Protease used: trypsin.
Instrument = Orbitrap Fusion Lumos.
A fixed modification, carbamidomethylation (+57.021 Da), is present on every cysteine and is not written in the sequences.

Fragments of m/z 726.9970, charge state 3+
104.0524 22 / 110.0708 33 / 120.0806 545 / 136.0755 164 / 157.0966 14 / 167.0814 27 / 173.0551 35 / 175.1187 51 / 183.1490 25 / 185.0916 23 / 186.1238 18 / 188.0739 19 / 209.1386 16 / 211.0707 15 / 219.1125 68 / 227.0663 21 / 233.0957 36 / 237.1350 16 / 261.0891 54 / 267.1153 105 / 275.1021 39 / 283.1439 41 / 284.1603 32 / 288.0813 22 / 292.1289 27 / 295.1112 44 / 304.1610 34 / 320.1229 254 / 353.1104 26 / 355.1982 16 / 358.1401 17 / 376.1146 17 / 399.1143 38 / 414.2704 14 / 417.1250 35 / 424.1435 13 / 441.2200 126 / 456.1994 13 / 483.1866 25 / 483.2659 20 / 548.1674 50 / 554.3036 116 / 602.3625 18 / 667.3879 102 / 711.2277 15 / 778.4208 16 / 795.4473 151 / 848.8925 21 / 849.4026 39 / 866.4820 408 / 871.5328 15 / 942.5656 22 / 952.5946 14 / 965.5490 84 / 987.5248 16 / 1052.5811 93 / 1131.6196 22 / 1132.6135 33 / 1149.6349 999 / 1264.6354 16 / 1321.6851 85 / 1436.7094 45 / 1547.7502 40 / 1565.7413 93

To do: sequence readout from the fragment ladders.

Neutral mass 2177.969 Da (precursor m/z 726.9970, 3+).

The y ladder begins at 19.018 (water plus a proton) and is read from the C-terminus:
y1 175.1187: +156.1009 = R
y2 304.1610: +129.0423 = E
y3 441.2200: +137.0590 = H
y4 554.3036: +113.0836 = L/I
y5 667.3879: +113.0843 = L/I
y6 795.4473: +128.0594 = Q
y7 866.4820: +71.0347 = A
y8 965.5490: +99.0670 = V
y9 1052.5811: +87.0321 = S
y10 1149.6349: +97.0538 = P
y12 1321.6851: +172.0502 = a gap that may be D + G (this step gives no order)
y13 1436.7094: +115.0243 = D
y14 1565.7413: +129.0319 = E
From the final y ion to the full peptide (MH+): 613.24 = a gap that this step does not resolve

Stepping through the b ions from the N-terminus, beginning from a proton (1.007):
b2 173.0551: +172.0478 = a gap that may be D + G (this step gives no order)
b3 320.1229: +147.0678 = F
b4 483.1866: +163.0637 = Y

b 483.1866 plus y 1565.7413 differs from the neutral mass plus two protons by 131.06 = M

From these steps alone: <172.0478>FYMED<172.0502>PSVAQLLHER. L = Leu or Ile.

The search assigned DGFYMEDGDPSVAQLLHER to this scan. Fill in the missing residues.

DG weighs 172.048, for the gap of 172.0478.
GD weighs 172.048, for the gap of 172.0502.
The whole peptide comes to 2177.969 Da, against 2177.969 measured.

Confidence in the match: 99%
Matched peaks:
y1 +R	175.12
y2 +E	304.16
y3 +H	441.22
y4 +L	554.30
y5 +L	667.39
y6 +Q	795.45
y7 +A	866.48
y8 +V	965.55
y9 +S	1052.58
y10 +P	1149.63
y12 +GD	1321.69
y13 +D	1436.71
y14 +E	1565.74
y15^2 +M	848.89
b2 +DG	173.06
b3 +F	320.12
b4 +Y	483.19
y6-NH3	778.42
y10-H2O	1131.62
y10-NH3	1132.61
y14-H2O	1547.75
a3	292.13
int PS-CO	157.10
int PS-H2O	167.08
int PS	185.09
int ME-CO	233.10
int ME	261.09
int YM-CO	267.12
int PSV	284.16
int DGD	288.08
int YM	295.11
int PSVA	355.20
int MED	376.11
int EDGD	417.13
immonium M	104.05
immonium H	110.07
immonium F	120.08
immonium Y	136.08